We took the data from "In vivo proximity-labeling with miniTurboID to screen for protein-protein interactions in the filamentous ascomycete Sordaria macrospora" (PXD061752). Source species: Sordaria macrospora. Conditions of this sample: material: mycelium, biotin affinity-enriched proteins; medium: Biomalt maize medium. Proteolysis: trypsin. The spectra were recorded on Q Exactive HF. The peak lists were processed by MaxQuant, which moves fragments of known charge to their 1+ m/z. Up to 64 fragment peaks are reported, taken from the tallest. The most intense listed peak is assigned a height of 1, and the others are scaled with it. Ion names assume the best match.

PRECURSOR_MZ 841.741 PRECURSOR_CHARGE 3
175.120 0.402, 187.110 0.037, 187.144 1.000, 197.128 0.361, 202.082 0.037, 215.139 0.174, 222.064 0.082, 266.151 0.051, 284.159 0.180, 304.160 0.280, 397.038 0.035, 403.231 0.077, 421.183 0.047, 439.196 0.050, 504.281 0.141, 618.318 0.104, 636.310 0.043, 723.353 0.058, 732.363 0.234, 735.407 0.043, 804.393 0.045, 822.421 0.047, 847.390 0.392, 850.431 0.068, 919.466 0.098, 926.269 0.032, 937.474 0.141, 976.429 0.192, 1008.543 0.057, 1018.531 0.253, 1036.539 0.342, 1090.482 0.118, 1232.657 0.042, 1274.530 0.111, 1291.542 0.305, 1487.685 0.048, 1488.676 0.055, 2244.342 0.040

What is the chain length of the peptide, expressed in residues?
Number of residues: 23.

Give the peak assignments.
175.120 = y1 +R, 304.160 = y2 +E, 403.231 = y3 +V, 504.281 = y4 +T, 618.318 = y5 +N, 732.363 = y6 +N, 847.390 = y7 +D, 976.429 = y8 +E, 1090.482 = y9 +N, 1291.542 = y11 +SN, 1487.685 = y13 +PV, 215.139 = b2 +TI, 735.407 = b7, 850.431 = b8 +D, 937.474 = b9 +S, 1036.539 = b10 +V, 1232.657 = b12 +PV, 1274.530 = y11-NH3, 197.128 = b2-H2O, 919.466 = b9-H2O, 1018.531 = b10-H2O, 187.144 = a2, 1008.543 = a10, 202.082 = internal SN, 266.151 = internal SVP-H2O, 284.159 = internal SVP, 439.196 = internal VHDS, 1488.676 = y13 isotope

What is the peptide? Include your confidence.
TIGNLVHDSVPVSNNEDNNTVER - near certain

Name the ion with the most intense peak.
m/z: 187.144 | Ion: a2 | Description: the first 2 residues (TI), charge 1+, minus CO

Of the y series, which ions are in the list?
y1, y2, y3, y4, y5, y6, y7, y8, y9, y11 and y13.